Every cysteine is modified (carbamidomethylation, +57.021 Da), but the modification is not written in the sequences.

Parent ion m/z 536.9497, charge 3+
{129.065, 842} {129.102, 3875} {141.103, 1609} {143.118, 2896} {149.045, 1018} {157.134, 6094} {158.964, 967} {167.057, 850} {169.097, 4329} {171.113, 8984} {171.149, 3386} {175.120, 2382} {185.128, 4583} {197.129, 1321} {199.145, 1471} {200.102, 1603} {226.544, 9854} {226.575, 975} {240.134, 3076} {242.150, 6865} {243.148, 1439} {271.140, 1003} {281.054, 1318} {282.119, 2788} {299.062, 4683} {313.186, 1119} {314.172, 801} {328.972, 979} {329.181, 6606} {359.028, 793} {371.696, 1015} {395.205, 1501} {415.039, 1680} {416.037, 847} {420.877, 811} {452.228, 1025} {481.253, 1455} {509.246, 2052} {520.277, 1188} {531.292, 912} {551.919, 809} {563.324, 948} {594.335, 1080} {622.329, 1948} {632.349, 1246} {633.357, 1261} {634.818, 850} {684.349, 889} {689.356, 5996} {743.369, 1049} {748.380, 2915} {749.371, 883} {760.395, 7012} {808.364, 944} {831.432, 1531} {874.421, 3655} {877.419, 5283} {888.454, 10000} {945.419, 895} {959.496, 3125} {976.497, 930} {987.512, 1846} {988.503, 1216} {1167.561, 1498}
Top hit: LGAVSGHLGGESSKPAAA (confidence 0.99)
Modifications: none; Mass error: +0.3 ppm; Share of listed intensity explained: 33%; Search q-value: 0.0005; Measured neutral mass: 1607.827 Da
Fragment assignments:
143.12 → a(2)
171.11 → b(2)
240.13 → int. PAA
242.15 → b(3)
282.12 → int. SGH
313.19 → int. SKP
329.18 → y(4)
395.21 → int. SGHL
594.34 → a(7)
622.33 → b(7)
634.82 → y(14) 2+
684.35 → y(15) 2+
689.36 → b(15) 2+
748.38 → y(17) 2+
874.42 → y(10)
987.51 → y(11)

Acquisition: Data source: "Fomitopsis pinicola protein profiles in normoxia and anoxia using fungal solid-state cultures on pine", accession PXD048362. The sample comes from Fomitopsis pinicola. Cleavage enzyme: trypsin. Instrument used: Orbitrap Exploris 480.